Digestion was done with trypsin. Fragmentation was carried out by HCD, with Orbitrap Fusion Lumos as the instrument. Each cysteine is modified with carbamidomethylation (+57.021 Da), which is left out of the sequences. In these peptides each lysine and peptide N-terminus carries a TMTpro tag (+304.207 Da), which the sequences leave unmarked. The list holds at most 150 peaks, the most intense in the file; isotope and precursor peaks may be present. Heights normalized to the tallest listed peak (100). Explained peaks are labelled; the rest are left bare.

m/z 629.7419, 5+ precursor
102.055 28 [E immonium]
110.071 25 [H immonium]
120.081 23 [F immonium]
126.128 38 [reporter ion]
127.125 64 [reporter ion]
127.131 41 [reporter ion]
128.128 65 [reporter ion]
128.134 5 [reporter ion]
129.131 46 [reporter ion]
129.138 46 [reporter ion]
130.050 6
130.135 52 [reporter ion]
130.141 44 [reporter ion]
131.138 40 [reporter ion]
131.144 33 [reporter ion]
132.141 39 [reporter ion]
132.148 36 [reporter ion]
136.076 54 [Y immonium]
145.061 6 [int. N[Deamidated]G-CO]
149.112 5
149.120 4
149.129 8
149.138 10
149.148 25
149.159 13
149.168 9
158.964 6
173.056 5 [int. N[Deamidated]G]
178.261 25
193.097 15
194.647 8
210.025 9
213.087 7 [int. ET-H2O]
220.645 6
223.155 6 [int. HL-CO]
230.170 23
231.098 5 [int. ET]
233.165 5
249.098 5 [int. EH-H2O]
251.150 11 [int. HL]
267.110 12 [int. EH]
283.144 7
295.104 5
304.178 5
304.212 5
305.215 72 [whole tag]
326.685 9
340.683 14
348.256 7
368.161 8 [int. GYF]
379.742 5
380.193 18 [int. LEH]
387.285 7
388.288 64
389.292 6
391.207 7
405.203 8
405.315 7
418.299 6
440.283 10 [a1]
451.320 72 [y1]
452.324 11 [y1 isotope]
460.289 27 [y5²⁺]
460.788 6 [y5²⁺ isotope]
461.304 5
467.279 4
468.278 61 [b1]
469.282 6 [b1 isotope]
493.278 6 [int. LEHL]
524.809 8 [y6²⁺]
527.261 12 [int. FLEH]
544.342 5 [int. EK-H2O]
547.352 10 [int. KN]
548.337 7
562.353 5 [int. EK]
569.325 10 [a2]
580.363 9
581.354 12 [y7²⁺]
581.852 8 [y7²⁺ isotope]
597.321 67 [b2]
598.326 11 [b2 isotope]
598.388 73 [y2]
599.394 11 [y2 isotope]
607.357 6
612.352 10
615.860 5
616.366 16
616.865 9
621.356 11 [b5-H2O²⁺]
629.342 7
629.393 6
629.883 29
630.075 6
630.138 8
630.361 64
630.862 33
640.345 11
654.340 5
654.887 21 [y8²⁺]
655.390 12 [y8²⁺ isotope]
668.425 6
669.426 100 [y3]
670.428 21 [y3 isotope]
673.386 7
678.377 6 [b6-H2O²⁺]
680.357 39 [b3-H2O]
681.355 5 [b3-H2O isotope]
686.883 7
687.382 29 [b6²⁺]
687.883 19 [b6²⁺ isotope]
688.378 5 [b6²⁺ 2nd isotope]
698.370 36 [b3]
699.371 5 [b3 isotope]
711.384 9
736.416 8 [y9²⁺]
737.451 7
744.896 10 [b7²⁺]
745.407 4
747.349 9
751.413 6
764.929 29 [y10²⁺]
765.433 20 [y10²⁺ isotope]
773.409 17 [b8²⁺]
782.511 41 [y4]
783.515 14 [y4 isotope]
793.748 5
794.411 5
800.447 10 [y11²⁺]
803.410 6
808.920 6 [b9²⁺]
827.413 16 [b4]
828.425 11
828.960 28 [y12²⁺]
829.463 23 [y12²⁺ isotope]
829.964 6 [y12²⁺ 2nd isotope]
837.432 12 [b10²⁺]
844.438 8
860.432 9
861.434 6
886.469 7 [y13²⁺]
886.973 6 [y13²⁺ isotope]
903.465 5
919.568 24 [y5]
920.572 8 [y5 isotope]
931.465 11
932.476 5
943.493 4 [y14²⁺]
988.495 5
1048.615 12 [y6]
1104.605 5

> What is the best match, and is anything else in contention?
YETEKNN[Deamidated]GAGYFLEHLAFK - 99%

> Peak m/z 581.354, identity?
m/z: 581.354 | Ion: y7²⁺ | Description: the last 7 residues (LEHLAFK), charge 2+

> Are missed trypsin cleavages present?
Yes, 1; the enzyme did not cut after K5.

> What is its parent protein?
Cytochrome b-c1 complex subunit 1, mitochondrial (Uqcrc1, Q9CZ13), residues 81 to 99.

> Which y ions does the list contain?
y1, y2, y3, y4, y5, y6, y7, y8, y9, y10, y11, y12, y13 and y14.